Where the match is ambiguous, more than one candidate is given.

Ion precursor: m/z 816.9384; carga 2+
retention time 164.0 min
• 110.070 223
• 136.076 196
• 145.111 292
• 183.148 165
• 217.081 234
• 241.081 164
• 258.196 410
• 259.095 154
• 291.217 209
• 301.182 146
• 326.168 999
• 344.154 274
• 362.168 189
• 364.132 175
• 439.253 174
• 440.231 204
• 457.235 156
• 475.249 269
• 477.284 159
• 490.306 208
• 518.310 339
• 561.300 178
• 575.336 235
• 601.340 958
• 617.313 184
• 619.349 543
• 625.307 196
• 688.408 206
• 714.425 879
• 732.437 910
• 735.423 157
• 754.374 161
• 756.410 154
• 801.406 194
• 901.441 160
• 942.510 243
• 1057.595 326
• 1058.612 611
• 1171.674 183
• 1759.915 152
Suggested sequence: [+144.1021]-LPYTLPLDIVSEE, probability 99%
Precursor mass error: -9.6 ppm
Share of listed intensity explained: 59%
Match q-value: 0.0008
Species: Acidithiobacillus ferrooxidans
Neutral mass: 1631.862 Da
Stretches of unproven order: P2-Y3, P6-D8, I9-V10, S11-E13
What each peak is: 326.168: PLD internal; 601.340: b4-H2O; 732.437: b5; 714.425: b5-H2O; 619.349: b4; 258.196: b1; 518.310: b3; 1057.595: b8; 475.249: PYTL internal; 217.081: SE internal; 490.306: a3; 136.076: Y immonium; 362.168: PYT internal; 364.132: y3; 439.253: LPLD internal; 901.441: y8; 259.095: y2-H2O

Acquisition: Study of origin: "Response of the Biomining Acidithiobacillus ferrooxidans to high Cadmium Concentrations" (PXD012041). Sample from Acidithiobacillus ferrooxidans ATCC 53993. Experimental condition: strain: ATCC 53993; material: cells; itraq mix: control (114), adapted to 100 mM CdSO4 (115), 60 min shock in 75 mM CdSO4 (116). Digestion protease: trypsin. The measurements were made on TripleTOF 5600.